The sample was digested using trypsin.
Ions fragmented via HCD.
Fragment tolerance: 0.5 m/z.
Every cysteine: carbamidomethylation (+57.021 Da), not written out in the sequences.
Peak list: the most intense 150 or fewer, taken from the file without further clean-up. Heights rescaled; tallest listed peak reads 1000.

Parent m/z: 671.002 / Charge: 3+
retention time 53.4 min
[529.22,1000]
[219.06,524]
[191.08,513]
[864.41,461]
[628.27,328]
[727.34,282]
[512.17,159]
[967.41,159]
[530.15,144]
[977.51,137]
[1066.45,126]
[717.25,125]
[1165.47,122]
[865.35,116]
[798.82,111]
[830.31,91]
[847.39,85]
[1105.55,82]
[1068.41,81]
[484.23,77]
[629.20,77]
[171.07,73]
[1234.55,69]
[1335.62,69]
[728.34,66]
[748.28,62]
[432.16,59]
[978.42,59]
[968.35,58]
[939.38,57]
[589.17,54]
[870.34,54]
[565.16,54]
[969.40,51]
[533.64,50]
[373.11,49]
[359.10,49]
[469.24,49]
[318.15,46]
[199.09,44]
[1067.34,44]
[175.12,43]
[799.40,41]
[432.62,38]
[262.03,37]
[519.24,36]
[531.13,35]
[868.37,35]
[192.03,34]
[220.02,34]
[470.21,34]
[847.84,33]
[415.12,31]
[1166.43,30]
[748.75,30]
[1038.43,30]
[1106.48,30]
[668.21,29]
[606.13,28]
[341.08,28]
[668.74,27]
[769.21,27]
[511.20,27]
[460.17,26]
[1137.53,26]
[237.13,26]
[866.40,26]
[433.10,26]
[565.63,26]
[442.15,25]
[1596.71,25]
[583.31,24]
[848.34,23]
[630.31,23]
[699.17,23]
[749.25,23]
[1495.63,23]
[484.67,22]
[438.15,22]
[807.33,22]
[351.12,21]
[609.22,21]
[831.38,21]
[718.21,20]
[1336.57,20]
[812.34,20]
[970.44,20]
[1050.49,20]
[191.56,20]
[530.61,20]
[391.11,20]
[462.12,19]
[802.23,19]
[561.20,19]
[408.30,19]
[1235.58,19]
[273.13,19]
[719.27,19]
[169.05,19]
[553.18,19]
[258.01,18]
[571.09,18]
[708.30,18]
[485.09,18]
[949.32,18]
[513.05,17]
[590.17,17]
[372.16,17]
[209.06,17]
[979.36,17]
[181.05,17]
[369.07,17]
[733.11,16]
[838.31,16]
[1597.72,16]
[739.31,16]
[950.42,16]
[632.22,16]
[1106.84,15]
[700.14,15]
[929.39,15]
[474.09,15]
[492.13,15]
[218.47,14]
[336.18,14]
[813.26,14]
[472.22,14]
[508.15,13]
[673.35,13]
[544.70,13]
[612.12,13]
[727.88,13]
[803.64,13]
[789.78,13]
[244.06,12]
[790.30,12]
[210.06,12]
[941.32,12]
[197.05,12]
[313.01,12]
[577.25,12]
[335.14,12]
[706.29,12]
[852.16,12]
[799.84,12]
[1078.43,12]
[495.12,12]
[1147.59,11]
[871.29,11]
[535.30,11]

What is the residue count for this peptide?
Residues: 17.

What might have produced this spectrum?
AFVPTCTEQIHVVPPCR
Est. probability: 99%

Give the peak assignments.
175.12 y(1) | 191.08 a(2) | 219.06 b(2) | 318.15 b(3) | 432.16 y(3) | 511.20 y(4)-H2O | 512.17 y(4)-NH3 | 513.05 y(4)-NH3 isotope | 529.22 y(4) | 530.15 y(4) isotope | 628.27 y(5) | 629.20 y(5) isotope | 668.21 y(11)²⁺ | 727.34 y(6) | 748.28 y(12)²⁺ | 798.82 y(13)²⁺ | 830.31 b(15)-H2O²⁺ or b(15)-NH3²⁺ | 847.39 y(14)²⁺ or y(7)-NH3 | 864.41 y(7) | 865.35 y(7) isotope | 977.51 y(8) | 978.42 y(8) isotope | 1105.55 y(9) | 1106.48 y(9) isotope | 1234.55 y(10) | 1235.58 y(10) isotope | 1335.62 y(11) | 1336.57 y(11) isotope | 1495.63 y(12) | 1596.71 y(13) | 1597.72 y(13) isotope

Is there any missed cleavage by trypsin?
None present.

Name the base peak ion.
m/z 529.22 is due to y(4), that is, the last 4 residues (PPCR), charge 1+.

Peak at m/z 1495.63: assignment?
That's y(12) at m/z 1495.63, in other words the last 12 residues (CTEQIHVVPPCR), charge 1+.